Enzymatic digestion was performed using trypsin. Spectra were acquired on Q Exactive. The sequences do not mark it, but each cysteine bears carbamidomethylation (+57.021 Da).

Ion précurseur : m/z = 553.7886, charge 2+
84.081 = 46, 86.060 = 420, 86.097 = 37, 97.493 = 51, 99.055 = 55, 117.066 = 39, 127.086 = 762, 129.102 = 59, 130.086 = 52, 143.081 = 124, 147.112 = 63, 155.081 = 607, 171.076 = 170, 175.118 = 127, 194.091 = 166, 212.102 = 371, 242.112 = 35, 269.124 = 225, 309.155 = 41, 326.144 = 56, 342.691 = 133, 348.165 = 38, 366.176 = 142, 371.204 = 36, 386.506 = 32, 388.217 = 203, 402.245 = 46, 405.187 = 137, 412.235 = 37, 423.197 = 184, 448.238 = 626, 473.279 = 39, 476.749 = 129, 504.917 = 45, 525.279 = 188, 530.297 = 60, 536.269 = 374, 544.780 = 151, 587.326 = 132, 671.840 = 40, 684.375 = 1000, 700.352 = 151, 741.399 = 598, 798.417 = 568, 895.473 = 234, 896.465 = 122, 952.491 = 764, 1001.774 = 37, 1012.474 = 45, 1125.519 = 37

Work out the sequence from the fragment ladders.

The precursor at m/z 553.7886, charge 2+, has a neutral mass of 1105.563 Da.

y ions, from the C-terminus, starting at water plus a proton (19.018):
y1 175.118: +156.100 = R
y(n) 402.245: +227.127 = a gap that may be A + R, or L/I + N, or Q + V (this step gives no order)
y(n) 473.279: +71.034 = A
y(n) 530.297: +57.018 = G
y(n) 587.326: +57.029 = G
y(n) 684.375: +97.049 = P
y(n) 741.399: +57.024 = G
y(n) 798.417: +57.018 = G
y(n) 895.473: +97.056 = P
y(n) 952.491: +57.018 = G
From the last y ion to the intact peptide (MH+): 154.08 = a gap that may be G + P (this step gives no order)

With a proton (1.007) as the starting point, the b ladder from the N-terminus reads:
b2 155.081: +154.074 = a gap that may be G + P (this step gives no order)
b3 212.102: +57.021 = G
b4 309.155: +97.053 = P
b5 366.176: +57.021 = G
b6 423.197: +57.021 = G

So far the sequence reads (154.074 Da)GPGGPGGA(227.127 Da)R, with masses in place of the unread parts.

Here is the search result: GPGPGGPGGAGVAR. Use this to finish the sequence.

GP weighs 154.074, for the gap of 154.074.
GVA weighs 227.127, for the gap of 227.127.
Calculated mass 1105.563 Da; observed 1105.563 Da.

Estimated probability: 99%
Identified fragments:
| m/z | ion |
|---|---|
| 127.086 | a2 |
| 155.081 | b2 |
| 175.118 | y1 |
| 194.091 | b3-18 |
| 212.102 | b3 |
| 269.124 | int. GPGG |
| 309.155 | b4 |
| 342.691 | y8(2+) |
| 348.165 | b5-18 |
| 366.176 | b5 |
| 371.204 | y9(2+) |
| 402.245 | y4 |
| 405.187 | b6-18 |
| 423.197 | b6 |
| 448.238 | y11(2+) |
| 473.279 | y5 |
| 476.749 | y12(2+) |
| 525.279 | y13(2+) |
| 530.297 | y6 |
| 544.780 | precursor-18(2+) |
| 587.326 | y7 |
| 684.375 | y8 |
| 741.399 | y9 |
| 798.417 | y10 |
| 895.473 | y11 |
| 952.491 | y12 |